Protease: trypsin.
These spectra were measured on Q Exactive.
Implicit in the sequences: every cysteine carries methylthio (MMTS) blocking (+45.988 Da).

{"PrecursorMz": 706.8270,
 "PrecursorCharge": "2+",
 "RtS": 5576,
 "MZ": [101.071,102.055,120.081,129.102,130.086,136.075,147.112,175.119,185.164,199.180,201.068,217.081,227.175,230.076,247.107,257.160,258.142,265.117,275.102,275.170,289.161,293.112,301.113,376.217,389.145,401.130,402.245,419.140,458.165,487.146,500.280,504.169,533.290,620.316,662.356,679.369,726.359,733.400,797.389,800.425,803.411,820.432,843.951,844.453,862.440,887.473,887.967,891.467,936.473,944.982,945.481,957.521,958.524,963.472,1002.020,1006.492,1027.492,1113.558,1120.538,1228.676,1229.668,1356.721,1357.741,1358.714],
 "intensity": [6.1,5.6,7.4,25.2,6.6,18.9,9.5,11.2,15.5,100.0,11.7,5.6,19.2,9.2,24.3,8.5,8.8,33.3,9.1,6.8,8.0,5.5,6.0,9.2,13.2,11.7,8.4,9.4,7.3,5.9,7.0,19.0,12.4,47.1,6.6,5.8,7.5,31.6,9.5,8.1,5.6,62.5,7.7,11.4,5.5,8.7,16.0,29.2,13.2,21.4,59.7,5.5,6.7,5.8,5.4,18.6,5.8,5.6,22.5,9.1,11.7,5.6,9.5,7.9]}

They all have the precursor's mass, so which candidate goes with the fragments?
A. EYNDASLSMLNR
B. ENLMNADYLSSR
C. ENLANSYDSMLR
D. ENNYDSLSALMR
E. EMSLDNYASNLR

The answer is A. Matching the b and y ions to the spectrum gives 11 for A, 1 for B, 1 for C, 1 for D and 2 for E.

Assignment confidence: 99%
Peaks accounted for: a(1) (102.06); immonium Y (136.08); y(1) (175.12); a(2) (265.12); b(2)-H2O (275.10); y(2) (289.16); b(2) (293.11); int NDA (301.11); b(3)-H2O (389.15); y(3) (402.25); b(4)-H2O (504.17); y(4) (533.29); y(5) (620.32); y(6) (733.40); y(7)-NH3 (803.41); y(7) (820.43); y(8) (891.47); y(9) (1006.49); y(10) (1120.54)